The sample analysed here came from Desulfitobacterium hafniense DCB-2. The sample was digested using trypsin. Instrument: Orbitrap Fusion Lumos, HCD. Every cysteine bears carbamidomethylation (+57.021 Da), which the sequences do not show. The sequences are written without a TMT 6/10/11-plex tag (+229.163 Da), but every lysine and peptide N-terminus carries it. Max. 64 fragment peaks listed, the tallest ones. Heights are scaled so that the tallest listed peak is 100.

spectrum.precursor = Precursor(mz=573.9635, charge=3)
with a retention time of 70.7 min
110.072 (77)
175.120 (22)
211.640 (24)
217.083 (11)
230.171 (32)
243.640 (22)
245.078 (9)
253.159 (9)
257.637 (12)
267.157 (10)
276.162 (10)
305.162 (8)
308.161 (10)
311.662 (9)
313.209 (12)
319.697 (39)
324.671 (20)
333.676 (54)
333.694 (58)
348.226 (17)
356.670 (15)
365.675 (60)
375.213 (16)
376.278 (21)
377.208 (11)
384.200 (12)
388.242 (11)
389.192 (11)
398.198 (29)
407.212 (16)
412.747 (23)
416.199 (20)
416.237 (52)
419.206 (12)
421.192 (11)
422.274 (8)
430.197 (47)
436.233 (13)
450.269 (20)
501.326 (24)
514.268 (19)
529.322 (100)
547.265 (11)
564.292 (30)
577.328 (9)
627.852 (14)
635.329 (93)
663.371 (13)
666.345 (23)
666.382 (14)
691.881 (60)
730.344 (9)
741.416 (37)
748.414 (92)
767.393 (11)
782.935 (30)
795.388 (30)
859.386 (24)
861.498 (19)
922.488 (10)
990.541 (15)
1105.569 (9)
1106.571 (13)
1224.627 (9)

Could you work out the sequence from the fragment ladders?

Given a precursor m/z of 573.9635 and a charge of 3+, the neutral mass equals 1718.869 Da.

The y ladder begins at 19.018 (water plus a proton) and is read from the C-terminus:
y1 175.120: +156.102 = R
y3 436.233: +261.113 = a gap that may be F + N (this step gives no order)
y4 564.292: +128.059 = Q
y5 635.329: +71.037 = A
y6 748.414: +113.085 = L/I
y7 861.498: +113.084 = L/I
y8 990.541: +129.043 = E
y9 1105.569: +115.028 = D
Subtract the last y ion from the whole peptide (MH+): 614.31 = unidentified residues

b-ion ladder, read starting at the N-terminus, from a single proton (1.007):
b1 377.208: +376.201 = M(+15.99) with the terminal +229.16
b2 514.268: +137.060 = H
b4 730.344: +216.076 = a gap that may be D + T, or E + S (this step gives no order)
b5 859.386: +129.042 = E

Between the cleavages of b 514.268 and y 1105.569, by the precursor mass: 101.05 = T

What the steps support is M[Oxidation]HTDELLAQ[261.113 Da]R; they leave the rest open. Any L could be I.

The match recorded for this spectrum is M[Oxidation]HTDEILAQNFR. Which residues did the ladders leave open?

Gap 261.113 -> NF (261.111)
Whole peptide: calculated 1718.861 Da, measured 1718.869.

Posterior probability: 0.99
Peak labels:
y5 635.329
y6 748.414
immonium H 110.072
b4^2 365.675
b5^2 430.197
intact tag 230.171
y4 564.292
b5-64 795.388
b5 859.386
b4-64 666.345
y1 175.120
b2-64 450.269
b2 514.268
y7 861.498
b4-18^2 356.670
y8 990.541
y3 436.233
b2^2 257.637
y3-17 419.206
b1 377.208
b5-18^2 421.192
y4-17 547.265
b3^2 308.161
b4 730.344
y9 1105.569
y2-17 305.162